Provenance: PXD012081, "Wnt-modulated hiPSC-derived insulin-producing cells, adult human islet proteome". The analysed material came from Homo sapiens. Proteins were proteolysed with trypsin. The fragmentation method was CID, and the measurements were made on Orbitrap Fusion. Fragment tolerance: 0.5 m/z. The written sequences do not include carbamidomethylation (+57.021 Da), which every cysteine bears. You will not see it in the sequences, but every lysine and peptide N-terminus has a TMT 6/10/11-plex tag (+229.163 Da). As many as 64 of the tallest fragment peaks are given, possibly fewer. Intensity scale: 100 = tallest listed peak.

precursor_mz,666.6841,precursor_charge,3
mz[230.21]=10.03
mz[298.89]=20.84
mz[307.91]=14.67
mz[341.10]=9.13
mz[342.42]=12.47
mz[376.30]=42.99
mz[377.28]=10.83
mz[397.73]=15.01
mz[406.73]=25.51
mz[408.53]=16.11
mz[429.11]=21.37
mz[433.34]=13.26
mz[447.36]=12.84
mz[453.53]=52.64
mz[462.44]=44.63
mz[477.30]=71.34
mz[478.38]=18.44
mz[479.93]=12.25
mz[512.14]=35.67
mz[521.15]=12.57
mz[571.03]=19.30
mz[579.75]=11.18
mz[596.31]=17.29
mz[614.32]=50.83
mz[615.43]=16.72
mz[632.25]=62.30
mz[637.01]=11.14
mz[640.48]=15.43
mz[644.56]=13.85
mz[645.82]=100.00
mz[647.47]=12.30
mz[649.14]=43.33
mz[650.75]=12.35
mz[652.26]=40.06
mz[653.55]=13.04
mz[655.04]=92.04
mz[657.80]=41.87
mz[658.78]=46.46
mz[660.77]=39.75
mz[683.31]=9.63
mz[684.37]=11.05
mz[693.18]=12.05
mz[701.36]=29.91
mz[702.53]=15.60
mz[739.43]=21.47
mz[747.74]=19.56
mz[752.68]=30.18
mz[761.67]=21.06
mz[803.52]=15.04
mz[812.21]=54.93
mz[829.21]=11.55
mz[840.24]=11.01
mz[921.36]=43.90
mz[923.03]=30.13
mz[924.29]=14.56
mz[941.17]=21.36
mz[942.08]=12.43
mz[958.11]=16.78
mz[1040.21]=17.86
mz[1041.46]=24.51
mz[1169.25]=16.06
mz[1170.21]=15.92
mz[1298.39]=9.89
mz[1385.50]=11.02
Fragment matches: 376.30 is y1 +K; 477.30 is y2 +T; 614.32 is y3 +H; 307.91 is y3^2; 701.36 is y4 +S; 479.93 is y6^2 +EQ; 579.75 is y8^2 +TV; 803.52 is y12^2; 652.26 is b3 +YMQ; 739.43 is b4 +S; 840.24 is b5 +T; 649.14 is b9^2; 761.67 is b11^2 +SH; 812.21 is b12^2 +T; 596.31 is y3-18; 683.31 is y4-18; 462.44 is b6-18^2; 640.48 is b9-18^2; 660.77 is precursor-18^3; 377.28 is y1 M+1; 478.38 is y2 M+1; 615.43 is y3 M+1; 702.53 is y4 M+1
Candidate sequences:
* YMQSTTVEQSHTK: confident, 99%
Modifications: only the fixed ones | Elemental formula: C80[13C]8H142N20[15N]2O28S | Monoisotopic mass: 1997.0294 Da | Explained intensity: 39% | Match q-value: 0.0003 | From protein: Semaphorin-4D (SEMA4D, Q92854) | Neutral mass: 1997.030 Da | Stretches of unproven order: M2-Q3, T6-V7, E8-Q9